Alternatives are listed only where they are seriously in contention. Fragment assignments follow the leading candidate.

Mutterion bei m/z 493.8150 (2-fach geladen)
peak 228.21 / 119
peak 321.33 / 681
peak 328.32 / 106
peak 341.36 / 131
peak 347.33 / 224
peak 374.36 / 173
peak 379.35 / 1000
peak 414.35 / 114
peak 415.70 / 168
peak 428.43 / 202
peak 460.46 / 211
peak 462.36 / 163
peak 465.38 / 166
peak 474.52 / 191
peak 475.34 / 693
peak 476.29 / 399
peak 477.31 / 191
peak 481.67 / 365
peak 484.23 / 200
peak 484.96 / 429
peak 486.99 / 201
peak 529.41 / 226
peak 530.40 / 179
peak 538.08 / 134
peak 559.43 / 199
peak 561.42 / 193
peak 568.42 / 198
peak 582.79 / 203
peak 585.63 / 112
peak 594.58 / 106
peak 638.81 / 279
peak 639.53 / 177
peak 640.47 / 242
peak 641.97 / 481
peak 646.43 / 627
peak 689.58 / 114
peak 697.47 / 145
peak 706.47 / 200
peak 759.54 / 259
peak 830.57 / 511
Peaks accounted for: y3 +SIK at 347.33; y4 +I at 460.46; y5 +V at 559.43; y6 +S at 646.43; y7 +L at 759.54; y8 +A at 830.57; y9(2+) +V at 465.38; b3 +GVA at 228.21; b4 +L at 341.36; b5 +S at 428.43; b7 +VI at 640.47; prec-H2O(2+) at 484.96
Peptide matches:
1. GVALSVISIK: 99%
Monoisotopic mass: 985.6172 Da; Precursor error: -1.8 ppm; Neutral mass: 985.615 Da; Order not fixed by the main ion series: S8-K10

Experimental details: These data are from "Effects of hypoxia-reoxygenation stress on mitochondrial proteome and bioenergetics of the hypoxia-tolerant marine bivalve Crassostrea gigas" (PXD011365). Sampled organism(s): Magallana gigas. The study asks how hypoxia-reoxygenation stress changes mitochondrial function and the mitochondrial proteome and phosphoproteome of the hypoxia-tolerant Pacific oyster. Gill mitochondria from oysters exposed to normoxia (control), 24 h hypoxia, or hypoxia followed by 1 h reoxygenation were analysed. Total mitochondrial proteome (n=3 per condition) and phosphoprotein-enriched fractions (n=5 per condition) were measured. Experimental condition: material: gill mitochondria; extract: phosphoprotein-enriched mitochondrial proteins. The proteins were cleaved with trypsin. Precursors were fragmented using CID. Low-resolution MS/MS; allow 0.5 m/z on fragment masses.